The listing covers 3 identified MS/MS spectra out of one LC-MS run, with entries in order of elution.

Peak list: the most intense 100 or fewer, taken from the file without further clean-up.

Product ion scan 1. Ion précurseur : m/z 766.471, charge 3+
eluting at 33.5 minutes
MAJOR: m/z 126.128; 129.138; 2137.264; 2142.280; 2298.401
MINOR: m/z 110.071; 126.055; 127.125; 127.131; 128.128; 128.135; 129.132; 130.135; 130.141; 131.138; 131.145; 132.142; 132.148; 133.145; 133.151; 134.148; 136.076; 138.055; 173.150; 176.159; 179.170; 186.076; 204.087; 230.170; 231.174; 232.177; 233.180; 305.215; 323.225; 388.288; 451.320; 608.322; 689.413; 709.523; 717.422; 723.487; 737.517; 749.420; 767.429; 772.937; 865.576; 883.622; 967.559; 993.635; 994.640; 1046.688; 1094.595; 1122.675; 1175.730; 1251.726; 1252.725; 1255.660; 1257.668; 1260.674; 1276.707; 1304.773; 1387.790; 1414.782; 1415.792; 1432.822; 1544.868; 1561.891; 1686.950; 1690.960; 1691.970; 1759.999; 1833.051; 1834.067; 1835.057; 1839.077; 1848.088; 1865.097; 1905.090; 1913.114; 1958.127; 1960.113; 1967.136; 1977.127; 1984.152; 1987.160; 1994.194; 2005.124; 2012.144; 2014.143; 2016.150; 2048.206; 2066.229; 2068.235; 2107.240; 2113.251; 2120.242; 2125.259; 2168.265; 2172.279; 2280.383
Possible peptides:
#1 (+304.21)-K(+304.21)QQEEYK(+304.21)K(+304.21): 90%
Assigned peaks: 126.13 = tag reporter; 127.13 = tag reporter; 127.13 = tag reporter; 128.13 = tag reporter; 128.14 = tag reporter; 129.13 = tag reporter; 129.14 = tag reporter; 130.14 = tag reporter; 130.14 = tag reporter; 131.14 = tag reporter; 131.15 = tag reporter; 132.14 = tag reporter; 132.15 = tag reporter; 133.15 = tag reporter; 133.15 = tag reporter; 134.15 = tag reporter; 136.08 = Y immonium; 305.22 = whole tag; 451.32 = y1; 709.52 = a1; 737.52 = b1; 865.58 = b2; 883.62 = y2; 993.64 = b3; 994.64 = b3 isotope; 1046.69 = y3; 1122.68 = b4; 1175.73 = y4; 1251.73 = b5; 1252.73 = b5 isotope; 1304.77 = y5; 1414.78 = b6; 1415.79 = y6-17; 1432.82 = y6

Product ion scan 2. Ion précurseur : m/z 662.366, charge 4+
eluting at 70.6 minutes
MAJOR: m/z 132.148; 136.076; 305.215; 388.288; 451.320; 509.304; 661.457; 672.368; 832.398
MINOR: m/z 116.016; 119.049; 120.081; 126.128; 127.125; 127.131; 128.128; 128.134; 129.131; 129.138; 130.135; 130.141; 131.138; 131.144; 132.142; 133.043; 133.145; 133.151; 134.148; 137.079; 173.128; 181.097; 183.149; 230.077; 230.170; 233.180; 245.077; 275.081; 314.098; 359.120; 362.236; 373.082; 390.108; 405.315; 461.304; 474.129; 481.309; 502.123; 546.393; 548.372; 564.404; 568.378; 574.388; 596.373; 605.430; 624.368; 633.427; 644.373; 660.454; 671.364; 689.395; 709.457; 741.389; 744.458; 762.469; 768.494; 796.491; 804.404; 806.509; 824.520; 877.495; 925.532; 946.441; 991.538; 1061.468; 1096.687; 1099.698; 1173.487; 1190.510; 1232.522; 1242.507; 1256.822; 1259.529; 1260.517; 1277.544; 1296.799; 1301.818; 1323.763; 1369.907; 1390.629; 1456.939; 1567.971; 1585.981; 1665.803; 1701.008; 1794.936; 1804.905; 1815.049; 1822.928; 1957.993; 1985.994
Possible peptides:
#1 (+304.21)-GFYC(+57.02)NDESIK(+304.21)YPLK(+304.21): 99%
Assigned peaks: 120.08 = F immonium; 126.13 = tag reporter; 127.13 = tag reporter; 127.13 = tag reporter; 128.13 = tag reporter; 128.13 = tag reporter; 129.13 = tag reporter; 129.14 = tag reporter; 130.14 = tag reporter; 130.14 = tag reporter; 131.14 = tag reporter; 131.14 = tag reporter; 132.14 = tag reporter; 132.15 = tag reporter; 133.04 = C(cam) immonium; 133.15 = tag reporter; 133.15 = tag reporter; 134.15 = tag reporter; 136.08 = Y immonium; 137.08 = Y immonium isotope; 230.08 = internal ND; 245.08 = internal DE; 275.08 = internal C(+57.02)N; 305.22 = whole tag; 359.12 = internal NDE; 362.24 = b1; 390.11 = internal C(+57.02)ND; 451.32 = y1; 481.31 = a2; 509.30 = b2; 546.39 = y2-18; 564.40 = y2; 568.38 = internal K(+304.21)Y-28; 596.37 = internal K(+304.21)Y; 633.43 = internal SIK(+304.21); 644.37 = a3; 672.37 = b3; 709.46 = internal IK(+304.21)Y; 762.47 = internal ESIK(+304.21); 796.49 = internal SIK(+304.21)Y; 804.40 = a4; 806.51 = y4-18; 824.52 = y4; 832.40 = b4; 946.44 = b5; 1061.47 = b6; 1173.49 = b7-17; 1190.51 = b7; 1256.82 = y5; 1259.53 = b8-18; 1277.54 = b8; 1369.91 = y6; 1390.63 = b9; 1456.94 = y7; 1567.97 = y8-18; 1585.98 = y8; 1701.01 = y9; 1794.94 = a10; 1804.91 = b10-18; 1815.05 = y10; 1822.93 = b10; 1957.99 = a11; 1985.99 = b11

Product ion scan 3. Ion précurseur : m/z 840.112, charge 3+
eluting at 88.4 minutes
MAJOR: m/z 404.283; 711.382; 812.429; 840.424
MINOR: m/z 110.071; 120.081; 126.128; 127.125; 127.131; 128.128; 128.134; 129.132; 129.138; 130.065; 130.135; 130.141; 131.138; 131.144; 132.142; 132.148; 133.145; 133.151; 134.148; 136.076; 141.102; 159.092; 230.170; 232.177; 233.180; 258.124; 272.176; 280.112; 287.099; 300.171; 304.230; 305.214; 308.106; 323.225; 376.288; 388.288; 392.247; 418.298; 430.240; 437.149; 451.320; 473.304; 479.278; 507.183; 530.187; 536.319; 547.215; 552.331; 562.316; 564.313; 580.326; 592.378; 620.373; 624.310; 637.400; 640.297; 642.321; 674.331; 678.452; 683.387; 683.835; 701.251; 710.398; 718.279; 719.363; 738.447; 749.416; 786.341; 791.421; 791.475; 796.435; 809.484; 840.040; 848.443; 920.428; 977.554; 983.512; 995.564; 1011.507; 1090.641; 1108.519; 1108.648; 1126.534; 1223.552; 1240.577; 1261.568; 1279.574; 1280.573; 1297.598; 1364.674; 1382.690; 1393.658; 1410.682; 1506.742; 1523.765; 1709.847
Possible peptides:
#1 (+304.21)-SSTPNGYDNGIIWATWK(+304.21): 99%
Assigned peaks: 126.13 = tag reporter; 127.13 = tag reporter; 127.13 = tag reporter; 128.13 = tag reporter; 128.13 = tag reporter; 129.13 = tag reporter; 129.14 = tag reporter; 130.14 = tag reporter; 130.14 = tag reporter; 131.14 = tag reporter; 131.14 = tag reporter; 132.14 = tag reporter; 132.15 = tag reporter; 133.15 = tag reporter; 133.15 = tag reporter; 134.15 = tag reporter; 136.08 = Y immonium; 159.09 = W immonium; 287.10 = internal DNG; 305.21 = whole tag; 392.25 = b1; 451.32 = y1; 479.28 = b2; 547.22 = internal PNGYD; 552.33 = a3; 562.32 = b3-18; 580.33 = b3; 620.37 = y2-17; 637.40 = y2; 738.45 = y3; 791.42 = b5; 791.48 = y4-18; 809.48 = y4; 848.44 = b6; 977.55 = y5-18; 983.51 = a7; 995.56 = y5; 1011.51 = b7; 1090.64 = y6-18; 1108.52 = b8-18; 1108.65 = y6; 1126.53 = b8; 1223.55 = b9-17; 1240.58 = b9; 1280.57 = b10-17; 1297.60 = b10; 1382.69 = a11; 1393.66 = b11-17; 1410.68 = b11; 1506.74 = b12-17; 1523.77 = b12; 1709.85 = b13

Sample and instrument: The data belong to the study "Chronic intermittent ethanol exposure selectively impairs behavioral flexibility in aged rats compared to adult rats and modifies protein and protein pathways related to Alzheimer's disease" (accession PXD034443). The sample was sourced from Rattus norvegicus. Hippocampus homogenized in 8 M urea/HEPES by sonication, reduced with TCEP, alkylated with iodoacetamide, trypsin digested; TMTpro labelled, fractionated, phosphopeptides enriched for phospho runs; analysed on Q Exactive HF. Conditions of this sample: material: hippocampus; time: young adult (8 weeks old at start); tmt mix: ethanol gavage and water gavage rats; fraction: 11. Cleavage enzyme: trypsin. Which instrument? Q Exactive HF.